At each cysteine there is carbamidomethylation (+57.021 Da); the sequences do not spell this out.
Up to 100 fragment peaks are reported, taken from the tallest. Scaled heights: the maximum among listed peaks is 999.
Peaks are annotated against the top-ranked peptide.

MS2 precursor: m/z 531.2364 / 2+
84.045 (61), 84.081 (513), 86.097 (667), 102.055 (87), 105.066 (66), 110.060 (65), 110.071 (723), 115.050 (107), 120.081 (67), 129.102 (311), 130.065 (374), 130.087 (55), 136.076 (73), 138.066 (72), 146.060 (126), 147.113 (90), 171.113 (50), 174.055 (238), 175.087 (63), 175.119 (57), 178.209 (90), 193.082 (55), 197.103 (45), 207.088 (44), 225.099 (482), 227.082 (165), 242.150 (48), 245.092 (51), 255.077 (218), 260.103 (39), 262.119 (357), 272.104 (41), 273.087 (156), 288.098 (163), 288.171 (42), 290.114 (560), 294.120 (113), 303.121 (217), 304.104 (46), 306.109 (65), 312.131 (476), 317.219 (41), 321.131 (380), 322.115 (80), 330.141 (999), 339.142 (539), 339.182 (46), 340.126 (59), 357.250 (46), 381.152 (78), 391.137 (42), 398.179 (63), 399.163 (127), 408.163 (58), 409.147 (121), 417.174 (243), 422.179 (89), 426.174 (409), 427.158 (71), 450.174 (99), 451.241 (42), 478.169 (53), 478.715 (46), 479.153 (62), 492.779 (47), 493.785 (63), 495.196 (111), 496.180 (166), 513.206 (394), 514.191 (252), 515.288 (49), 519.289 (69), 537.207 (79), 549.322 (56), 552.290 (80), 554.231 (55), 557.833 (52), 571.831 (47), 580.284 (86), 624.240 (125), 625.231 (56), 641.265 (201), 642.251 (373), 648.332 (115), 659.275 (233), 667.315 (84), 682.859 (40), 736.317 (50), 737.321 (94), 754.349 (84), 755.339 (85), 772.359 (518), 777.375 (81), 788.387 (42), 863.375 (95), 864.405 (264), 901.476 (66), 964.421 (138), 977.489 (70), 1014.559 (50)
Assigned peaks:
193.08 → y2
330.14 → y3
417.17 → y4
659.28 → y6
772.36 → y7
290.11 → b2
478.72 → b8^2
312.13 → y3-H2O
399.16 → y4-H2O
513.21 → y5-H2O
514.19 → y5-NH3
641.27 → y6-H2O
642.25 → y6-NH3
754.35 → y7-H2O
755.34 → y7-NH3
272.10 → b2-H2O
262.12 → a2
197.10 → SH-CO internal
207.09 → SH-H2O internal
225.10 → SH internal
242.15 → IQ internal
321.13 → NSH-H2O internal
339.14 → NSH internal
426.17 → NSHS internal
84.05 → Imm-Q-NH3
86.10 → Imm-L/I
110.07 → Imm-H
Peptide matches:
- SW(ox)IQNSHSS	confident, 99%
Modifications: oxidation on W2
Formula: C44H64N14O17
Theoretical neutral mass: 1060.4574 Da
Error: +0.8 ppm
Precursor neutral mass: 1060.458 Da
Order not shown by the fragments: S1-W2, Q4-N5

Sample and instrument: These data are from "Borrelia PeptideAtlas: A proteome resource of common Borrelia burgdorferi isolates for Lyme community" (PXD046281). Source organism: Borreliella burgdorferi. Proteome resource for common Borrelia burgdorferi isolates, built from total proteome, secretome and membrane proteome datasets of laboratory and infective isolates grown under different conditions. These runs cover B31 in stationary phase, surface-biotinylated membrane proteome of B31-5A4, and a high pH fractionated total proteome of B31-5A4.